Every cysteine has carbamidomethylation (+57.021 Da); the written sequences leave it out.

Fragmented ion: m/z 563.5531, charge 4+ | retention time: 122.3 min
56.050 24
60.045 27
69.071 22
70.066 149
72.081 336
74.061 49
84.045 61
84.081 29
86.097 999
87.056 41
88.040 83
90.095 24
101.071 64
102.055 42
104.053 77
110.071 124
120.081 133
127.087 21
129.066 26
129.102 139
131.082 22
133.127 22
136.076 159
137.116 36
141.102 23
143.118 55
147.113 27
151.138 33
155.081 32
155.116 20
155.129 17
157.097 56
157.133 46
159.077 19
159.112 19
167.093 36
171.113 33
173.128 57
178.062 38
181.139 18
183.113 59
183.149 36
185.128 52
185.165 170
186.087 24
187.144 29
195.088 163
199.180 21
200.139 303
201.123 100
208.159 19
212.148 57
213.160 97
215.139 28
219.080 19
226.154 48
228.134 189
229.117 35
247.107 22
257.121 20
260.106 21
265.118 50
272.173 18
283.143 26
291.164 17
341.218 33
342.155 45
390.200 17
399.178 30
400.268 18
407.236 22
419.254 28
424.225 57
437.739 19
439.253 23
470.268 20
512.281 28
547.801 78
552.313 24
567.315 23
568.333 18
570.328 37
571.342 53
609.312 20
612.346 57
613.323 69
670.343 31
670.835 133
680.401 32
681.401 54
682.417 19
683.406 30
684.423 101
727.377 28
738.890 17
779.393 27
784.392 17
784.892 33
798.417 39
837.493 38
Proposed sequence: VLAGQTLDINMAGEPKPDRPK via the M+1 peak
Confidence: low, 50%
Alternative assignments: VLAGQTLDIN[Deamidated]MAGEPKPDRPK (low, 40%)
The extra dalton could be deamidation or an isotope peak.
From protein: RNA-binding protein Raly (RALY, Q9UKM9) | Observed mass: 2250.183 Da (M+1 peak)
Annotated peaks for the leading candidate: [(86.097, "Imm-L/I"), (72.081, "Imm-V"), (185.165, "a2+"), (70.066, "Imm-P"), (129.102, "y1-H2O+"), (213.160, "b2+"), (88.040, "Imm-D"), (547.801, "y10++"), (104.053, "Imm-M"), (613.323, "y11++"), (101.071, "Imm-Q"), (84.045, "Imm-E-H2O"), (612.346, "y5+"), (74.061, "y1++"), (226.154, "y2-H2O+"), (102.055, "Imm-E"), (87.056, "Imm-N"), (837.493, "y7+"), (570.328, "b6+"), (341.218, "b4+"), (784.892, "y14++ isotope"), (670.343, "y12++"), (683.406, "b7+"), (84.081, "Imm-K-NH3"), (512.281, "y9++"), (419.254, "y7++"), (147.113, "y1+"), (552.313, "b6-H2O+"), (260.106, "int MAG"), (400.268, "y3+"), (784.392, "y14++")]

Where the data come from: The sample was taken from Homo sapiens. Experimental condition: strain: U2OS; material: cells; method: SILAC labelling, Q Exactive. Digested with trypsin. Method used for fragmentation: HCD.